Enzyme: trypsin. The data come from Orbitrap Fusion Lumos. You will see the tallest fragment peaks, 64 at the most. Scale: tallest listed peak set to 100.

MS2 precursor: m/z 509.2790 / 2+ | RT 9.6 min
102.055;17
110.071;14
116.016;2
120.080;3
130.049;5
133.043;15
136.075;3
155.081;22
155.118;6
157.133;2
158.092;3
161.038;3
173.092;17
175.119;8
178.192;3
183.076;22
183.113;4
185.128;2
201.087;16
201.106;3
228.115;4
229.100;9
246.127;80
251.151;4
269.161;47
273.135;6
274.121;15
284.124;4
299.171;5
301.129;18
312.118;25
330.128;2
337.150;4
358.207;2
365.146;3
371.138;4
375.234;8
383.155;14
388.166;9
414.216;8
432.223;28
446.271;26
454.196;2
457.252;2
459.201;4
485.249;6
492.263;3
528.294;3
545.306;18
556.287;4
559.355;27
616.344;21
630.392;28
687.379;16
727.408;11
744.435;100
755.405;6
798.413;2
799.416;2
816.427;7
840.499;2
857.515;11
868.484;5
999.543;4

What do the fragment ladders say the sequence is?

The precursor ion at m/z 509.2790 carries charge 2+, so its neutral mass is 1016.543 Da.

Series: y; read from: C-terminus; start: water plus a proton (19.018):
y1 175.119: +156.101 = R
y3 375.234: +200.115 = possibly L/I + S, or T + V
y4 446.271: +71.037 = A
y5 559.355: +113.084 = L/I
y6 630.392: +71.037 = A
y7 744.435: +114.043 = N
y8 857.515: +113.080 = L/I
The gap from the last y ion to the whole peptide (MH+) is 160.04, which corresponds to C(+57.02)

b ions, from the N-terminus, starting at a proton (1.007):
b2 274.121: +273.114 = possibly C(+57.02) + L/I, or S + W
b3 388.166: +114.045 = N
b4 459.201: +71.035 = A

The steps fix C[Carbamidomethyl]LNALA[gap 200.115]R, where a mass stands for residues that they leave open. L stands for leucine or isoleucine, which have the same mass.

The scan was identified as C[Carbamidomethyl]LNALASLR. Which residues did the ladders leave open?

Gap 200.115 -> SL (200.116)
Peptide mass: 1016.544 Da (calculated).

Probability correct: 99%
Peak labels: a1 133.043 | internal AL-CO 157.133 | y1-NH3 158.092 | y1 175.119 | internal AL 185.128 | a2 246.127 | b2 274.121 | internal LNA 299.171 | y3-NH3 358.207 | b3-NH3 371.138 | y3 375.234 | b3 388.166 | y4 446.271 | b4 459.201 | y5 559.355 | y6 630.392 | y7-NH3 727.408 | y7 744.435 | y8-NH3 840.499 | y8 857.515